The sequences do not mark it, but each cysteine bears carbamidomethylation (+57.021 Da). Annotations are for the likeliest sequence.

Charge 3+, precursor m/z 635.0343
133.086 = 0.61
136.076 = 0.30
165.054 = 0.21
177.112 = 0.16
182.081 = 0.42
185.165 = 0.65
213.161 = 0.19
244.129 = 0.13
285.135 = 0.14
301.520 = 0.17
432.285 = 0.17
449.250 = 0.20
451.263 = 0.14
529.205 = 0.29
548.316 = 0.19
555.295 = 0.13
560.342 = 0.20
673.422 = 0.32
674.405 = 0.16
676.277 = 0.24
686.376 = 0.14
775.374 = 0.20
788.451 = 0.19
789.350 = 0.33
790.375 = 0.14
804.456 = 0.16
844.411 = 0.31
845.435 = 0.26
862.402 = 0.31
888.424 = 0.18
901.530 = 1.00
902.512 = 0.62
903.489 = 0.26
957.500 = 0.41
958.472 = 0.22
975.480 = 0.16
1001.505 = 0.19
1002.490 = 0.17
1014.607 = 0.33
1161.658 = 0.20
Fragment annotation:
449.250	b4
548.316	b5
788.451	y7
804.456	y15-NH3++
903.489	y8
Proposed sequence: (fo)-HIVAVLPEIDPVLFQGK, 25%; else other, 75%
Precursor neutral mass: 1902.081 Da

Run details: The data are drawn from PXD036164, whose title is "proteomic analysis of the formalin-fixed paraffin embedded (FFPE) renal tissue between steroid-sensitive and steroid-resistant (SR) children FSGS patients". Sample from Homo sapiens. The sample: material: kidney biopsy, formalin-fixed paraffin-embedded; clinical group: focal segmental glomerulosclerosis (children). Digest: trypsin. The measurements used Q Exactive HF as the mass spectrometer and HCD for fragmentation.